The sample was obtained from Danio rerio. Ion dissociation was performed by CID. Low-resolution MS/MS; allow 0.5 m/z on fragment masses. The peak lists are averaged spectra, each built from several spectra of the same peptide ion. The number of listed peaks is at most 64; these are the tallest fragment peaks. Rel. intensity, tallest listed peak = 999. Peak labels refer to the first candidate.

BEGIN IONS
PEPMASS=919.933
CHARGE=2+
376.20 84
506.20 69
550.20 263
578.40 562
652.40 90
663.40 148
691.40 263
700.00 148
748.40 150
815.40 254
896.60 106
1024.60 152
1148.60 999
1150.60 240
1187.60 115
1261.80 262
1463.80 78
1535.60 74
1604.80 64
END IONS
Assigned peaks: y4 at 376.20 | a5 at 550.20 | b5 at 578.40 | y6 at 652.40 | a6 at 663.40 | b6 at 691.40 | y12²⁺ at 700.00 | b7 at 748.40 | y7 at 815.40 | b9 at 1024.60 | y10 at 1148.60 | b10 at 1187.60 | y11 at 1261.80 | b12 at 1463.80 | b14-NH3 at 1604.80
Best candidate: Q(pyro)LSEHLGFEYFEASAK (highly likely)
Molecular formula: C85H119N19O27
Theoretical neutral mass: 1837.8523 Da
Intensity explained: 88%
Backbone bonds with an ion: 7 of 15
Residues whose order the peaks leave open: Q1-E4, F8-E9, F11-E12, A13-K16